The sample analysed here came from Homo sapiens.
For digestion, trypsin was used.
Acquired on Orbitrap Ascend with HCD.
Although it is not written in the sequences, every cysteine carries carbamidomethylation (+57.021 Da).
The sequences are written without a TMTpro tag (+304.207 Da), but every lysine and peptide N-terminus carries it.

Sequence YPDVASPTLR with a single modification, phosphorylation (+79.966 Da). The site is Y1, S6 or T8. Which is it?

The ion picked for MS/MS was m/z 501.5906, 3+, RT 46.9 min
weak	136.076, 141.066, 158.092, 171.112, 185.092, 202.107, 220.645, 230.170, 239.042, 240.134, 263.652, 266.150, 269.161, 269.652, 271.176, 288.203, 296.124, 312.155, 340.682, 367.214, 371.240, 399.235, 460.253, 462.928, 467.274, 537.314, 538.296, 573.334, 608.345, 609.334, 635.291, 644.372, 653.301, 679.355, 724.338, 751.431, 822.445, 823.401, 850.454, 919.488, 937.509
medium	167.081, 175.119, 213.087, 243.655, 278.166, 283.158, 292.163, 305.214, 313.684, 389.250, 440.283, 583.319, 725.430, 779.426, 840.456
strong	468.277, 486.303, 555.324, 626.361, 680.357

The modification sits at S6, so the peptide is YPDVAS(ph)PTLR. A fit to y4++ at 243.655, y3 at 389.250 and y4 at 486.303 is obtained with S6 and not with T8. The fragment evidence, b1 at 468.277, b3 at 680.357 and b4 at 779.426, agrees with S6 but not with Y1.

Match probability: 0.99
Assignments: 680.357 -> b3; 468.277 -> b1; 626.361 -> y6-H3PO4; 486.303 -> y4; 555.324 -> y5-H3PO4; 213.087 -> internal-PD; 313.684 -> y6-H3PO4++; 278.166 -> y5-H3PO4++; 725.430 -> y7-H3PO4; 175.119 -> y1; 440.283 -> a1; 779.426 -> b4; 389.250 -> y3; 840.456 -> y8-H3PO4; 305.214 -> whole tag; 243.655 -> y4++; 724.338 -> y6; 288.203 -> y2; 653.301 -> y5; 919.488 -> b6-H3PO4; 185.092 -> internal-PD-CO; 751.431 -> a4; 136.076 -> imm. Y; 158.092 -> y1-NH3; 635.291 -> y5-H2O; 271.176 -> y2-NH3; 937.509 -> y9-H3PO4; 371.240 -> y3-H2O; 239.042 -> internal-AS(ph); 850.454 -> b5; 823.401 -> y7; 312.155 -> internal-PDV; 171.112 -> internal-VA